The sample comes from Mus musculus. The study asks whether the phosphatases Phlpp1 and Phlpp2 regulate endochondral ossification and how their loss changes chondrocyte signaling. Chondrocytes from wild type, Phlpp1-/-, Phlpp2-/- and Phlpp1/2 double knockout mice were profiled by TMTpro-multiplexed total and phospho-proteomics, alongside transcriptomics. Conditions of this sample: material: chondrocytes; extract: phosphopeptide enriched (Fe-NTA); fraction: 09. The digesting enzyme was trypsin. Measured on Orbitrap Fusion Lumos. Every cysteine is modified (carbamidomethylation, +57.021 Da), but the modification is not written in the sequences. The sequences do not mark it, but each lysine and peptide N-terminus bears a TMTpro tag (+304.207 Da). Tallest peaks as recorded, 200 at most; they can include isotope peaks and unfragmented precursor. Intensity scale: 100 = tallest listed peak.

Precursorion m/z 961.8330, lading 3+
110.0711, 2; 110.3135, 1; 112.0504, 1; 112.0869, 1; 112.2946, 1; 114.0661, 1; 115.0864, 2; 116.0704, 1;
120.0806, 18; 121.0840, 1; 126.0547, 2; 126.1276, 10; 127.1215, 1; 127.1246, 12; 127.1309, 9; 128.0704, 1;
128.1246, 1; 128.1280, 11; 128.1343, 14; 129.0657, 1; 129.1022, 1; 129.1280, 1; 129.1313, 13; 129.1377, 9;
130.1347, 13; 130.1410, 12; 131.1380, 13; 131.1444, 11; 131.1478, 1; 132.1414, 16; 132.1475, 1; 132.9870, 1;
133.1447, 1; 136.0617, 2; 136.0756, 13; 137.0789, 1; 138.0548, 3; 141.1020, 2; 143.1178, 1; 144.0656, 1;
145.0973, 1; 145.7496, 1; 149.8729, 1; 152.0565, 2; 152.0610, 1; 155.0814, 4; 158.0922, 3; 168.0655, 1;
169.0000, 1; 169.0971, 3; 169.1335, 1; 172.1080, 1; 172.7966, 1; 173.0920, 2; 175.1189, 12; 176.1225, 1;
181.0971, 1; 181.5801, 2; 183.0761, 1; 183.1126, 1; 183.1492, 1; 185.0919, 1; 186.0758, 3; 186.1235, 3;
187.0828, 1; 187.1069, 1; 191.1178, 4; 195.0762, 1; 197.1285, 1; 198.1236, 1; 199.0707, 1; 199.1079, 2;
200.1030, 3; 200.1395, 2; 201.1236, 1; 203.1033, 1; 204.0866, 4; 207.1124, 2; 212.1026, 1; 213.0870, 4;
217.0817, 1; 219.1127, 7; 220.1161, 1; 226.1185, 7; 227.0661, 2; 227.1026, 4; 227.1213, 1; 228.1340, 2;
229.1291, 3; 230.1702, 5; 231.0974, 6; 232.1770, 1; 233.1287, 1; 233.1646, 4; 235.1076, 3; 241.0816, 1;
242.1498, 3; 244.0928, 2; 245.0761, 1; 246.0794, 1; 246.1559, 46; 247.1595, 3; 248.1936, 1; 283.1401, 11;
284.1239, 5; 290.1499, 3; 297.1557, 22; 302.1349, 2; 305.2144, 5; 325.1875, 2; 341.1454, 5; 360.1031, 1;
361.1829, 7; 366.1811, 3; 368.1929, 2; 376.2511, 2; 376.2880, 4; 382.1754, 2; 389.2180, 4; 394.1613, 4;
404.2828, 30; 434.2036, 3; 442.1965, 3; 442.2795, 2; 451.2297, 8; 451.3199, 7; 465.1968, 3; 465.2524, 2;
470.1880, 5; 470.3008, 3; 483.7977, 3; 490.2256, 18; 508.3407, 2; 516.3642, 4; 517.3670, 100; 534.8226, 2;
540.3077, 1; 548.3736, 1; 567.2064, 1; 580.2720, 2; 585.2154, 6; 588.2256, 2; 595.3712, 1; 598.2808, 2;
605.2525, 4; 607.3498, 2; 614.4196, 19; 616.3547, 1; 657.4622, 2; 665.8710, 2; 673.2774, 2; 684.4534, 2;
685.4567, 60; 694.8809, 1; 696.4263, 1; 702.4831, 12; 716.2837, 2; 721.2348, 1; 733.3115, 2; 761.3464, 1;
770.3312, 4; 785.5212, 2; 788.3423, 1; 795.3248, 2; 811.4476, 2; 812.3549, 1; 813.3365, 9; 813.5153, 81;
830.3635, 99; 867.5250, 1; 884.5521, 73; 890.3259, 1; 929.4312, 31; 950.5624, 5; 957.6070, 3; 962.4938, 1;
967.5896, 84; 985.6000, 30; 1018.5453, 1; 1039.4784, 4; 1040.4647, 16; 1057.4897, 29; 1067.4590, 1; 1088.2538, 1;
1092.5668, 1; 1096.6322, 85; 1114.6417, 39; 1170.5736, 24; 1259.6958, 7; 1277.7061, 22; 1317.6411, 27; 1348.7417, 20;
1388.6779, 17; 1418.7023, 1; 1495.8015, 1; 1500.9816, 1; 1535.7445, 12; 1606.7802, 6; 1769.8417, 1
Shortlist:
- VLPAQATEYAFAFIQVPQDEDAR: secure, 99%
Elemental formula: C125[13C]7H200N30[15N]2O40 | Precursor error: -0.1 ppm | Intensity explained: 89% | Protein: Staphylococcal nuclease domain-containing protein 1 (Snd1, Q78PY7) | Position in protein: 788-810 | Taxon: Mus musculus | Observed mass: 2882.477 Da
Matched peaks: 112.09 = Imm-R-NH3, 120.08 = Imm-F, 121.08 = Imm-F M+1, 126.13 = reporter, 127.12 = reporter, 127.12 = reporter, 127.13 = reporter, 128.12 = reporter, 128.13 = reporter, 128.13 = reporter, 129.13 = reporter, 129.13 = reporter, 129.14 = reporter, 130.13 = reporter, 130.14 = reporter, 131.14 = reporter, 131.14 = reporter, 131.15 = reporter, 132.14 = reporter, 132.15 = reporter, 133.14 = reporter, 136.08 = Imm-Y, 137.08 = Imm-Y M+1, 141.10 = internal PA-CO, 145.10 = internal AT-CO, 155.08 = internal AT-H2O, 158.09 = y1-NH3+, 169.10 = internal PA, 169.13 = internal VP-CO, 172.11 = internal AQ-CO, 173.09 = internal AT, 175.12 = y1+, 176.12 = y1+ M+1, 181.10 = y3++, 191.12 = internal AF-CO, 197.13 = internal VP, 198.12 = internal PQ-CO, 200.10 = internal AQ, 200.14 = internal QV-CO, 203.10 = internal TE-CO, 207.11 = internal YA-CO, 213.09 = internal TE-H2O, 217.08 = internal DE-CO, 219.11 = internal AF, 220.12 = internal AF M+1, 226.12 = internal PQ, 227.07 = internal DE-H2O, 227.12 = internal PQ M+1, 228.13 = internal QV, 229.13 = y2-NH3+, 231.10 = internal TE, 235.11 = internal YA, 242.15 = internal IQ, 244.09 = internal QD, 245.08 = internal DE, 246.16 = y2+, 247.16 = y2+ M+1, 284.12 = internal ATE-H2O, 290.15 = internal AFA, 297.16 = internal PAQ, 302.13 = internal ATE, 305.21 = intact tag, 325.19 = internal QVP, 341.15 = internal PQD, 360.10 = internal DED, 361.18 = y3+, 366.18 = internal FAF, 368.19 = internal PAQA, 376.29 = a1+, 382.18 = internal YAF, 389.22 = internal FIQ, 394.16 = internal TEY, 404.28 = b1+, 465.20 = internal ATEY, 470.19 = internal PQDE, 490.23 = y4+, 517.37 = b2+, 585.22 = internal PQDED, 588.23 = y5-NH3+, 598.28 = internal PAQATE, 605.25 = y5+, 614.42 = b3+, 657.46 = a4+, 685.46 = b4+, 716.28 = y6-NH3+, 733.31 = y6+, 785.52 = a5+, 812.35 = y7-H2O+, 813.34 = y7-NH3+, 813.52 = b5+, 830.36 = y7+, 867.53 = b6-NH3+, 884.55 = b6+, 929.43 = y8+, 957.61 = a7+, 967.59 = b7-H2O+, 985.60 = b7+, 1039.48 = y9-H2O+, 1040.46 = y9-NH3+, 1057.49 = y9+, 1096.63 = b8-H2O+, 1114.64 = b8+, 1170.57 = y10+, 1259.70 = b9-H2O+, 1277.71 = b9+, 1317.64 = y11+, 1348.74 = b10+, 1388.68 = y12+, 1495.80 = b11+, 1535.74 = y13+, 1606.78 = y14+, 1769.84 = y15+